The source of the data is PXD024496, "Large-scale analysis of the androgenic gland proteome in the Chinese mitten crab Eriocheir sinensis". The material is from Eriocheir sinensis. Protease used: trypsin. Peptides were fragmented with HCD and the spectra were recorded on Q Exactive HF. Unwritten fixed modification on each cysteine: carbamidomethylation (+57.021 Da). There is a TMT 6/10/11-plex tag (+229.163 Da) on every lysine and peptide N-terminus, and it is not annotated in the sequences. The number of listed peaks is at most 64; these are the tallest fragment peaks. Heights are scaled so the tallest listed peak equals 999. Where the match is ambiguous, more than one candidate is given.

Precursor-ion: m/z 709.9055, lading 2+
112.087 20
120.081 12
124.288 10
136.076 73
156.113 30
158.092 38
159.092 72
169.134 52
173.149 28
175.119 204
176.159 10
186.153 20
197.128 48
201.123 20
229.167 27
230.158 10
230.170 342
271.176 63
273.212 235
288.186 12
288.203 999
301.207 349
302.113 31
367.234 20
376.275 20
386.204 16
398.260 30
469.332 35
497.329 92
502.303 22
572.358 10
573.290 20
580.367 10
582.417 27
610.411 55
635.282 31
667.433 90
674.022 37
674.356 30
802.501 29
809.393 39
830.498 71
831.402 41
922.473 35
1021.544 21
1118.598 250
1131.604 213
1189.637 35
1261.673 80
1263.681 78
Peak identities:
y1 +R: 175.119
y2 +I: 288.203
y6: 809.393
y7 +L: 922.473
y8 +V: 1021.544
y9 +P: 1118.598
b1 +A: 301.207
b2 +P: 398.260
b3 +V: 497.329
b4 +L: 610.411
b5 +G: 667.433
b6 +Y: 830.498
b8 +WD: 1131.604
y1-NH3: 158.092
y2-NH3: 271.176
y3-NH3: 386.204
a1: 273.212
a3: 469.332
a4: 582.417
a6: 802.501
int PV-CO: 169.134
int PV: 197.128
int WD: 302.113
int PVLG: 367.234
R-NH3 immonium: 112.087
Y immonium: 136.076
W immonium: 159.092
intact tag: 230.170
Suggested sequence: APVLGYWDIR (confident)
PTMs: only the fixed ones; Chemical formula: C65[13C]4H104N15[15N]O16; Calculated mass: 1417.7921 Da; Mass error: +3.1 ppm; Share of listed intensity explained: 86%; Bond coverage: 8 of 9; Protein: Glutathione S-transferase (GST, A0A4D7AVC7); Protein positions: 2-11; Measured neutral mass: 1417.796 Da